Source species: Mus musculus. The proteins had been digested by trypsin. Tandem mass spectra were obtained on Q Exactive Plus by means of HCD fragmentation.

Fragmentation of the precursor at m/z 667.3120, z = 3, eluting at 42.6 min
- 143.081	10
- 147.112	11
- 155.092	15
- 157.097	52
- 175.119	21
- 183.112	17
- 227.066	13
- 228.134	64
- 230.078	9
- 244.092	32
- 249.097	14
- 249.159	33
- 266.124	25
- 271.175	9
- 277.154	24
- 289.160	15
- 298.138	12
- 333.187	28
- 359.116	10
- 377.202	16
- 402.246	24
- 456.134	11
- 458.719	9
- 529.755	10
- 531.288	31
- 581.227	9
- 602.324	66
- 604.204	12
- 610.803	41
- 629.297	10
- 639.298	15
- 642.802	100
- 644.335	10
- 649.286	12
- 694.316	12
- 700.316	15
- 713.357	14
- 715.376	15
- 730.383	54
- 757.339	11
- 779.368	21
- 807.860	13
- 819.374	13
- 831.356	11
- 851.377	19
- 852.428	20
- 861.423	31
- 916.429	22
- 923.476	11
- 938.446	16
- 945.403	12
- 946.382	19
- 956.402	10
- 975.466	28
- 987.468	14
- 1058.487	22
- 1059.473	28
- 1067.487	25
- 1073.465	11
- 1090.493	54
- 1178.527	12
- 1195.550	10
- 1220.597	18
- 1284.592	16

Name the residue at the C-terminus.
Arginine, R.

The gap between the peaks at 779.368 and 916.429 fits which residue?
The separation is 137.061, consistent with histidine (H) at residue mass 137.059.

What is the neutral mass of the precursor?
It is 1998.914 Da, since (m/z − 1.00728) × 3 gives that value.

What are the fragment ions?
175.12: y1 +R
333.19: y3 +SA
779.37: y7
916.43: y8 +H
458.72: y8++
987.47: y9 +A
529.76: y10++ +A
1284.59: y12 +PE
642.80: y12++
700.32: y13++ +D
757.34: y14++ +N
807.86: y15++ +T
851.38: y16++ +S
157.10: b2 +GV
228.13: b3 +A
644.34: y6-CH4SO
715.38: y7-CH4SO
852.43: y8-CH4SO
1220.60: y12-CH4SO
610.80: y12-CH4SO++
819.37: y16-CH4SO++
298.14: PEA internal

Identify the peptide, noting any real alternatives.
GVAASTNDPEAAHAM[+15.9949]LDSAR [confident, 99%]
Likely also present: DQDNMQAELNR [z=2] - b2 244.09, y2 289.16, b3 359.12, y3 402.25, y4 531.29, y5 602.32, b5 604.20, y6 730.38, y7 861.42, y8 975.47, y9 1090.49